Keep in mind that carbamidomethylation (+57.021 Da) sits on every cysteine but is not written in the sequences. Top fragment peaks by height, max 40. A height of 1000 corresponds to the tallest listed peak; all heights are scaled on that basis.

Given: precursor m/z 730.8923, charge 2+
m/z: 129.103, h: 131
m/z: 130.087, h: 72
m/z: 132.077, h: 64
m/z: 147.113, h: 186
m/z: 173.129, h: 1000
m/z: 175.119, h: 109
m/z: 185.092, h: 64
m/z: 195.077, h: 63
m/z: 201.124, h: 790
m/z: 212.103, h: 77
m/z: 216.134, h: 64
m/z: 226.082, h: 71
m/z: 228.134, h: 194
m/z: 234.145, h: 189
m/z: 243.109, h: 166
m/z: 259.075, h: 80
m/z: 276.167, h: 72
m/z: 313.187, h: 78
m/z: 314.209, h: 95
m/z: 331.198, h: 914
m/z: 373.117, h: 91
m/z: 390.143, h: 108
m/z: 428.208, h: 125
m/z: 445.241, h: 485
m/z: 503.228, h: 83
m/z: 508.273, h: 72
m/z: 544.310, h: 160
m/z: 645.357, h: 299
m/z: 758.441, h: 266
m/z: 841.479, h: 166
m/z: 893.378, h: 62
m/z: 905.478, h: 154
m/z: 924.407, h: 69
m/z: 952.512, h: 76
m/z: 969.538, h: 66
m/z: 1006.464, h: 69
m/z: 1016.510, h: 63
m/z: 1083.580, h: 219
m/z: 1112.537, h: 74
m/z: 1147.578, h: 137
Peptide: SLINQM[Oxidation]LTVNPSK 99%
PTMs: oxidation on M6
Calculated mass: 1459.7705 Da
Mass error: -0.3 ppm
Cleavages seen: 10 of 12
Neutral mass: 1459.770 Da
Peak identities: 173.129 = a2+; 331.198 = y3+; 201.124 = b2+; 445.241 = y4+; 645.357 = y6+; 758.441 = y7+; 1083.580 = y10-CH4SO+; 228.134 = internal IN; 234.145 = y2+; 147.113 = y1+; 243.109 = internal NQ; 841.479 = y8-CH4SO+; 544.310 = y5+; 905.478 = y8+; 1147.578 = y10+; 129.103 = y1-H2O+; 390.143 = internal NQM[Oxidation]; 314.209 = b3+; 503.228 = internal INQM[Oxidation]; 313.187 = y3-H2O+; 212.103 = internal NP; 130.087 = y1-NH3+; 969.538 = y9-CH4SO+; 185.092 = internal PS; 216.134 = y2-H2O+; 1016.510 = y9-NH3+

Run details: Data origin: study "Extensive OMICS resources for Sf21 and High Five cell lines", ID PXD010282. Organisms in this study: Spodoptera frugiperda and Trichoplusia ni. Sample conditions: strain: Sf21; material: cells; extract: tryptic peptides, high pH reversed-phase prefractionated; method: MaxQuant Andromeda peak list, HCD FTMS. Enzyme used for proteolysis: trypsin. Peaks come from MaxQuant's processed lists, in which most multiply charged fragments are given as 1+.